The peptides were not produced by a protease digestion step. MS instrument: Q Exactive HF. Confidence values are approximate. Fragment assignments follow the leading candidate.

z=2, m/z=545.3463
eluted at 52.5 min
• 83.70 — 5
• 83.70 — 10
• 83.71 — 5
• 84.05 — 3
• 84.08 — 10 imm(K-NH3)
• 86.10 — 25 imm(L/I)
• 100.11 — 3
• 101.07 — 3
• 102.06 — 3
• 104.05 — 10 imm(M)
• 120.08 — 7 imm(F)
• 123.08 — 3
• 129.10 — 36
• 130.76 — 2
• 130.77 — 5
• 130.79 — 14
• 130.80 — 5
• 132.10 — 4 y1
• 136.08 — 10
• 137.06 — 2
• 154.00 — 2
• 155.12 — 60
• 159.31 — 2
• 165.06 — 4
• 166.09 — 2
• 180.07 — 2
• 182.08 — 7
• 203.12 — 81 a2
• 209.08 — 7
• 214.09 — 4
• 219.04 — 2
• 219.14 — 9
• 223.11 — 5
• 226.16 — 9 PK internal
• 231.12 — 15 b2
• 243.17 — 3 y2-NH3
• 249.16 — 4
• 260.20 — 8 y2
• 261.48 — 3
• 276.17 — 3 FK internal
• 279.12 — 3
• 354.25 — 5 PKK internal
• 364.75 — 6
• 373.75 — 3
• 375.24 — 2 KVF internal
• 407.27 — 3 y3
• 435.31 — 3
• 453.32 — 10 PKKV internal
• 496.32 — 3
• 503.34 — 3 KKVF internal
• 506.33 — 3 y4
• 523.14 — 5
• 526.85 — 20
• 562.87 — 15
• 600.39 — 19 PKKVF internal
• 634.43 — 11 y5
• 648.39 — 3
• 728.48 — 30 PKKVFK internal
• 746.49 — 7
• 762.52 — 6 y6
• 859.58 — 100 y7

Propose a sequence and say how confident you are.
VMPKKVFKI, very strong, 99%

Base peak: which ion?
The peak at m/z 859.58 is the ion y7, which here means the last 7 residues (PKKVFKI), charge 1+.

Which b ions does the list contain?
b2.